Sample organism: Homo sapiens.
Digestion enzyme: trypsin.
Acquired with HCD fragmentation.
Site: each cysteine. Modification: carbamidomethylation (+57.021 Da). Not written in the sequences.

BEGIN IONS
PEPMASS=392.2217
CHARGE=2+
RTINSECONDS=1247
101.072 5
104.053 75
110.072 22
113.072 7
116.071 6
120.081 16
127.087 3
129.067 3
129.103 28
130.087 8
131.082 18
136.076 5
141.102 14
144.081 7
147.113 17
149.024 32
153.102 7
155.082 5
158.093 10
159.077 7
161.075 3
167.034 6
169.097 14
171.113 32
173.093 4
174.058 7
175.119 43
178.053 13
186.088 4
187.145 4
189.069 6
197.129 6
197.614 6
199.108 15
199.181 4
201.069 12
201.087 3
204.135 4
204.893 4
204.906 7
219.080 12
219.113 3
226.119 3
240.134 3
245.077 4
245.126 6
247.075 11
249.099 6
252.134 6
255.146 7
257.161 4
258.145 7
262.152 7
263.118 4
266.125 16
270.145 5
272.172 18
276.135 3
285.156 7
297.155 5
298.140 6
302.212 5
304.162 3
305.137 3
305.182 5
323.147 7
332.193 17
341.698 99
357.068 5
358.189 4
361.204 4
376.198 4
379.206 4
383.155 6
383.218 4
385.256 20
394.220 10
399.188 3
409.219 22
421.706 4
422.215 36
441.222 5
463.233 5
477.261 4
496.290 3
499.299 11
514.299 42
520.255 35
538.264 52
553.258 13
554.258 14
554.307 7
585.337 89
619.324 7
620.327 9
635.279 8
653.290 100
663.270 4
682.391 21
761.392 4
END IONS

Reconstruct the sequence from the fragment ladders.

Precursor at m/z 392.2217 and 2+, hence neutral mass 782.429 Da.

y series, C-terminal end first, starting from the mass of water plus a proton (19.018):
y1 175.119: +156.101 = R
y2 272.172: +97.053 = P
y3 385.256: +113.084 = L/I
y4 514.299: +129.043 = E
y5 585.337: +71.038 = A
y6 682.391: +97.054 = P
From the final y ion to the full peptide (MH+): 101.05 = T

b series, N-terminal end first, starting from the mass of a proton (1.007):
b2 199.108: +198.101 = a mass that would fit P + T
b3 270.145: +71.037 = A
b4 399.188: +129.043 = E
Remainder from the last b ion to MH+ minus water: 366.24 = a gap, left open

matched_peptide = TPAEIPR; calculated_mass = 782.429 Da. The steps do not tell L from I, so the letters chosen there are not shown by the ladders.

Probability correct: 99%
Explained peaks: 158.09 = y1-NH3; 171.11 = a2; 175.12 = y1; 199.11 = b2; 252.13 = b3-H2O; 255.15 = y2-NH3; 270.15 = b3; 272.17 = y2; 298.14 = int PAE; 341.70 = y6^2; 383.22 = precursor-H2O^2; 385.26 = y3; 399.19 = b4; 496.29 = y4-H2O; 514.30 = y4; 585.34 = y5; 682.39 = y6